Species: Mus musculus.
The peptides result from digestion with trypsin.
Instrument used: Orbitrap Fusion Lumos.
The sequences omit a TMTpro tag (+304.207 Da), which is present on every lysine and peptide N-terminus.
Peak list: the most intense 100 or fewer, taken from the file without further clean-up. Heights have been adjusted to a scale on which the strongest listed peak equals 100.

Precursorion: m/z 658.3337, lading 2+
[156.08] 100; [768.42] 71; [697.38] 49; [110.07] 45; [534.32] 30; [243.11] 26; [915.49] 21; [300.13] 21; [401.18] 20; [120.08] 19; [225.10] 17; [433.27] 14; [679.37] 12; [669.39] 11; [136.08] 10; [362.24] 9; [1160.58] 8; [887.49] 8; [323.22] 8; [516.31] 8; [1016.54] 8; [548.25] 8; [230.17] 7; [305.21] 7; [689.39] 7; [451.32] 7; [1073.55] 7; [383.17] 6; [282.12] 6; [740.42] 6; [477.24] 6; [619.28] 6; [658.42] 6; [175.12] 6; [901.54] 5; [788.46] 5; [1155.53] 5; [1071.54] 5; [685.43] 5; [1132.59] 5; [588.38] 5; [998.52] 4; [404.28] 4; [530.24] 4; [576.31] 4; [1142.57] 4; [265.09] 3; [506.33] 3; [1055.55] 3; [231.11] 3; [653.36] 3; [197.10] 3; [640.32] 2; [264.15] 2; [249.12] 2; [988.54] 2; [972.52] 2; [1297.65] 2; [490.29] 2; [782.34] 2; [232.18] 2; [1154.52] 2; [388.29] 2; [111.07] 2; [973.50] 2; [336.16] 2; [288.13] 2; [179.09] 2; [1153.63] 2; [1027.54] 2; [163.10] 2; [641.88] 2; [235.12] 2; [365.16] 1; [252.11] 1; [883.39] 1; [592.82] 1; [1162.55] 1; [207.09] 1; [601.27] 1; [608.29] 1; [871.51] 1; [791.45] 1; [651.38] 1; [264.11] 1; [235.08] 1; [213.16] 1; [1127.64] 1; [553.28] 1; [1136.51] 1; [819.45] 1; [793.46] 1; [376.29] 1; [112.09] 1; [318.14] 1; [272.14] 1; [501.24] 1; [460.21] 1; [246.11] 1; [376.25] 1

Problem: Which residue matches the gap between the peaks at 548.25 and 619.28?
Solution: The two peaks differ by 71.03; this matches alanine (A), residue mass 71.04.

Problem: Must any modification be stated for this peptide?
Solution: No, none.

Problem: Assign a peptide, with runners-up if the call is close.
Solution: GATYAFTGSH
Probability correct: 99%

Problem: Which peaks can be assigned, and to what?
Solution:
- imm. H, 110.07
- imm. H isotope, 111.07
- imm. F, 120.08
- imm. Y, 136.08
- y1, 156.08
- y2-H2O, 225.10
- internal FT-H2O, 231.11
- y2, 243.11
- internal TGS, 246.11
- internal FT, 249.12
- y3-H2O, 282.12
- y3, 300.13
- whole tag, 305.21
- internal ATY-H2O, 318.14
- internal ATY, 336.16
- b1, 362.24
- y4-H2O, 383.17
- y4, 401.18
- b2, 433.27
- a3, 506.33
- b3-H2O, 516.31
- y5-H2O, 530.24
- b3, 534.32
- y5, 548.25
- y6-H2O, 601.27
- y6, 619.28
- a4, 669.39
- b4-H2O, 679.37
- b4, 697.38
- a5, 740.42
- b5, 768.42
- y7, 782.34
- y8, 883.39
- a6, 887.49
- b6, 915.49
- a7, 988.54
- b7-H2O, 998.52
- b7, 1016.54
- b8-H2O, 1055.55
- b8, 1073.55
- b9-H2O, 1142.57

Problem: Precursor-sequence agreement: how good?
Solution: The computed m/z is 658.3337; the error is therefore 0.0 ppm.

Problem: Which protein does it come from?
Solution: Hemopexin (Hpx, Q91X72), residues 270 to 279.

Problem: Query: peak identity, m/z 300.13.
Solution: The peak at m/z 300.13 is y3: the last 3 residues (GSH), charge 1+.

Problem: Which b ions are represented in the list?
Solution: b1, b2, b3, b4, b5, b6, b7 and b8.